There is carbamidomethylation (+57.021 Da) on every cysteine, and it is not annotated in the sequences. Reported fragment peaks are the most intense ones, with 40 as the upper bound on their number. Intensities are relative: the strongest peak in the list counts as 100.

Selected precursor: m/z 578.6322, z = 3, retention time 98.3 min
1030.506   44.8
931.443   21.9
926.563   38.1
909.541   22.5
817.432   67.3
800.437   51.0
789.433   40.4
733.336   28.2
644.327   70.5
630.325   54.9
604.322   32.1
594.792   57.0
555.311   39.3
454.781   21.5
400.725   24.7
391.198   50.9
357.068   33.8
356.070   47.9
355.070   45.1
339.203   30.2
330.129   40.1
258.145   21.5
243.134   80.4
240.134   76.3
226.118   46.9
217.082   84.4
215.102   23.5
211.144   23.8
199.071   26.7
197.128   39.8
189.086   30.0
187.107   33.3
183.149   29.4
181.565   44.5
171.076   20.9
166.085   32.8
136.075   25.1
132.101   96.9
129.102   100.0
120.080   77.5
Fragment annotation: [(132.101, "y1"), (240.134, "b2-H2O"), (243.134, "y2-H2O"), (258.145, "b2"), (555.311, "b5"), (594.792, "b10(2+)"), (644.327, "b11(2+)")]
Call: KEPSIKCVDMVVSEL
Confidence: 90%
PTMs: only the fixed ones
Molecular formula: C74H128N18O25S2
Calculated monoisotopic mass: 1732.8739 Da
Matched intensity: 25%
Cleavages seen: 5 of 14
Source protein: Isoform 2 of Dynamin-1 (DNM1, Q05193-2)
Protein positions: 421-435
Organism: Homo sapiens
Neutral mass: 1732.875 Da
Stretches of unproven order: K1-E2, P3-I5, K6-M10, V12-E14

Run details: The sample was obtained from Homo sapiens. The proteins underwent chymotrypsin digestion. The instrument was Orbitrap Eclipse, and the fragmentation method was HCD.